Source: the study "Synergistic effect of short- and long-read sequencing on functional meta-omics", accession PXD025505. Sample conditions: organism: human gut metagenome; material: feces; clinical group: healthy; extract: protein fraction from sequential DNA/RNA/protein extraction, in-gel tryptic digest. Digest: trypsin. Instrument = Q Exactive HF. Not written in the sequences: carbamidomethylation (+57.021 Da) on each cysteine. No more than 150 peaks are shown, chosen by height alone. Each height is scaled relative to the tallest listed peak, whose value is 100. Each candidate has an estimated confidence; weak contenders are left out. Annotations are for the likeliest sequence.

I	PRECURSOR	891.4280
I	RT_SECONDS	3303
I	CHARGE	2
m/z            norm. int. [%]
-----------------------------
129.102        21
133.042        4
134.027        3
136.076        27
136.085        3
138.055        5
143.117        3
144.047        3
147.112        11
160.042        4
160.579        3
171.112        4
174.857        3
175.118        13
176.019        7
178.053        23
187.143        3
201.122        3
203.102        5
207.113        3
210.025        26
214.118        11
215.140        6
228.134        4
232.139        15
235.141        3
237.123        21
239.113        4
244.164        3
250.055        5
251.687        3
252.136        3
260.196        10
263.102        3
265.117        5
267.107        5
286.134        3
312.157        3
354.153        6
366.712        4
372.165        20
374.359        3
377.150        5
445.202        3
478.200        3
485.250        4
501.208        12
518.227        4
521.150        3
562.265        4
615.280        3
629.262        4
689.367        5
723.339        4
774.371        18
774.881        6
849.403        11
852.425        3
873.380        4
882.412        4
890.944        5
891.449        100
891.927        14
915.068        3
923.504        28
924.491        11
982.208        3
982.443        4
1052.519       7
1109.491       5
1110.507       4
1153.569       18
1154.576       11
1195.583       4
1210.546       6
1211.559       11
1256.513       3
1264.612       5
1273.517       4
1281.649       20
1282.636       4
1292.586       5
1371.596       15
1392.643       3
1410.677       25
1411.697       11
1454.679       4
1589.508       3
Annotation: 175.118: y1, 485.250: y3, 923.504: y7, 1052.519: y8, 1153.569: y9, 1281.649: y10, 1410.677: y11, 774.371: y12 2+, 372.165: b3, 501.208: b4, 629.262: b5, 1264.612: y10-NH3, 354.153: b3-H2O, 207.113: a2, 882.412: prec-H2O 2+, 136.076: imm(Y), 1154.576: y9 13C
Match: AYHEQTEPLVEFYR - confident, 99%
Modified residues: none; Mass error: -0.3 ppm; Matched intensity: 30%; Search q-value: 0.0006; Order not fixed by the main ion series: A1-Y2, P8-E11, F12-Y13